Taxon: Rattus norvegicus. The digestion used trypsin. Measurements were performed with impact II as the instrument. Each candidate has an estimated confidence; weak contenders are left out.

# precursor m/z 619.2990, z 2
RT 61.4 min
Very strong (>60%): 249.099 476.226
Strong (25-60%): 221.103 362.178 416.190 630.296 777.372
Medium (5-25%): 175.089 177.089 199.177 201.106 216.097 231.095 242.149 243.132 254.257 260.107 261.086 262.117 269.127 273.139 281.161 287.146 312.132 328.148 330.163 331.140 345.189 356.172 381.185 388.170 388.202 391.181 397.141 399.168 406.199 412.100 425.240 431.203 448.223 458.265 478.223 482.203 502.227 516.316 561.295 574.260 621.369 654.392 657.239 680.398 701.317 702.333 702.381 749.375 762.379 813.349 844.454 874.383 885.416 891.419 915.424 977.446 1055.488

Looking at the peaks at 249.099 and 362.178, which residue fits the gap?
For a gap of 113.079, the match is leucine or isoleucine (L/I), with residue mass 113.084.

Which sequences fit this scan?
(pyro)-QHLNPGFNSQL
Estimated probability: 99%

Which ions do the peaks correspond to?
internal SQ 216.097; a2+ 221.103; y2-H2O+ 242.149; y2-NH3+ 243.132; b2+ 249.099; internal FN 262.117; internal NPG 269.127; b5++ 287.146; y3-NH3+ 330.163; b3+ 362.178; b4+ 476.226; b6+ 630.296; a7+ 749.375; y7+ 762.379; b7+ 777.372; b8-NH3+ 874.383; b8+ 891.419